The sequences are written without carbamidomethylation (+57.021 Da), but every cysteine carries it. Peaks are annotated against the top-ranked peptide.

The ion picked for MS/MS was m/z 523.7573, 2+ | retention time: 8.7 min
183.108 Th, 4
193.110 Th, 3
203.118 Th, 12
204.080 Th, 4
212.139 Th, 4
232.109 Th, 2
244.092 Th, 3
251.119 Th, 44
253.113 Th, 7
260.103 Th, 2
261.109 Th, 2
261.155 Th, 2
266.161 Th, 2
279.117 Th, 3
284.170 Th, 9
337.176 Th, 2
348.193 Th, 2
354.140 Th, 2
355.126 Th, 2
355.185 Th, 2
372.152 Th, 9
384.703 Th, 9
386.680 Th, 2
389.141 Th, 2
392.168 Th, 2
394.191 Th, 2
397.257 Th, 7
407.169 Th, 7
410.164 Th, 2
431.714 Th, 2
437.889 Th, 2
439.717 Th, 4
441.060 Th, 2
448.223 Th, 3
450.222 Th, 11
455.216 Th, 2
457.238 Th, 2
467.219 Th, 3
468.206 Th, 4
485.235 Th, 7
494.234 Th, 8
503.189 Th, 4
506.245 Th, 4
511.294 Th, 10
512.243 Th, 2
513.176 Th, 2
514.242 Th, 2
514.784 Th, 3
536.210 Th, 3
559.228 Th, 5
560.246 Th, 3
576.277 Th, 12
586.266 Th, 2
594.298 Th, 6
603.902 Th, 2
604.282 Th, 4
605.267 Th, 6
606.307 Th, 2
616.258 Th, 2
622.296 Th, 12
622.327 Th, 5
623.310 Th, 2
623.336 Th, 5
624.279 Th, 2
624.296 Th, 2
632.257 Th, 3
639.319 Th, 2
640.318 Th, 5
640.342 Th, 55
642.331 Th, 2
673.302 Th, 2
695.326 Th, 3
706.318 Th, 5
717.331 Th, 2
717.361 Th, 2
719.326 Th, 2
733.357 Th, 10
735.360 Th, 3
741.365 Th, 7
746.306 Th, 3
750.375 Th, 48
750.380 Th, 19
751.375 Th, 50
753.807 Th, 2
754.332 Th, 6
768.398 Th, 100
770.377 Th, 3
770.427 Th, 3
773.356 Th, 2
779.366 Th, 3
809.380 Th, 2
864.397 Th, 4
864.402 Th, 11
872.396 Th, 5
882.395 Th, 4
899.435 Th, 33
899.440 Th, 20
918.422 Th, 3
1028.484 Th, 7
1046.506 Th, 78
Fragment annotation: 284.170 y(2) +HK; 397.257 y(3) +L; 511.294 y(4) +N; 640.342 y(5) +E; 768.398 y(6) +Q; 384.703 y(6)++; 899.440 y(7) +M; 450.222 y(7)++; 279.117 b(2) +FM; 407.169 b(3) +Q; 536.210 b(4) +E; 266.161 y(2)-H2O; 622.327 y(5)-H2O; 623.310 y(5)-NH3; 750.380 y(6)-H2O; 751.375 y(6)-NH3; 261.109 b(2)-H2O; 632.257 b(5)-H2O; 746.306 b(6)-NH3; 882.395 b(7)-H2O; 251.119 a(2); 1046.506 precursor; 244.092 EN internal; 354.140 QEN-H2O internal; 372.152 QEN internal; 485.235 QENL internal; 494.234 ENLH internal; 503.189 MQEN internal
Proposed sequence: FMQENLHK 99%
PTMs: none
Formula: C46H71N13O13S
Theoretical neutral mass: 1045.5015 Da
Matched intensity: 59%
Observed mass: 1045.500 Da
Order taken from the database: H7-K8

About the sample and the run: The sample originates from Saccharomyces cerevisiae. Isolated vacuoles digested with the iST kit; label-free DDA-PASEF on a timsTOF Pro; searched against UniProt yeast with PEAKS Studio X at 1% FDR. Recorded for this sample: strain: BY4741; material: isolated vacuoles; genotype: wild type; time: stationary phase. The proteins underwent trypsin digestion. Mass spectrometer used: timsTOF Pro.